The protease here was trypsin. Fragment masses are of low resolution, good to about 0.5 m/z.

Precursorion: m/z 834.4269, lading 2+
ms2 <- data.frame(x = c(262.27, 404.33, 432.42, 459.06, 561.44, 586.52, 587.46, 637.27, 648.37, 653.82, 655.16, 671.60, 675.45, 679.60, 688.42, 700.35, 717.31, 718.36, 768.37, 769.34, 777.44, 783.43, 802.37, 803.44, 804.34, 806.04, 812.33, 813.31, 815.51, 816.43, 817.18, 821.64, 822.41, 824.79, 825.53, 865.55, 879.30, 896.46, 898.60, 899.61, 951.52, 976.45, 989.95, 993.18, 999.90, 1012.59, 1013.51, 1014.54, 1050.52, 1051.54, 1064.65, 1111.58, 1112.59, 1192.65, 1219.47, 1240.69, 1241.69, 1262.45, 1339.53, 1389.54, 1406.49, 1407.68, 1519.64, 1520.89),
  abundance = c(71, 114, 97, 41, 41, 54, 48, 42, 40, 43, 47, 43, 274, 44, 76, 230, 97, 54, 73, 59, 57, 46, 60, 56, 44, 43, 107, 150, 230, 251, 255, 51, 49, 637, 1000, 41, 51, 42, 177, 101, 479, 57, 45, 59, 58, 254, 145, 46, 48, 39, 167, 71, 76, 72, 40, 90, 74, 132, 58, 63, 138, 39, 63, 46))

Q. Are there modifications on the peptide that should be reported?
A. None to report.

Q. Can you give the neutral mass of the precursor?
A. 1666.839 Da, i.e. (m/z − 1.00728) × 2.

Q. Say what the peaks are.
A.
y2	262.27
y4	432.42
y5	561.44
y6	675.45
b6-NH3	700.35
b6	717.31
b6 13C	718.36
b7-H2O	812.33
b7-NH3	813.31
precursor-H2O(2+)	825.53
y8	951.52
b8-NH3	976.45
y9	1064.65
y10	1192.65
b10-NH3	1219.47
b12	1406.49
b12 13C	1407.68

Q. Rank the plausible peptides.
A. QAEFQILYNEGISR - firm, 99%

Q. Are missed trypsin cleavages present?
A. No.

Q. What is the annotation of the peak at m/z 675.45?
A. The ion y6 accounts for m/z 675.45: the last 6 residues (NEGISR), charge 1+.

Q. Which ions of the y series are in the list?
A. y2, y4, y5, y6, y8, y9 and y10.

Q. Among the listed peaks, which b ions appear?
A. b6 and b12.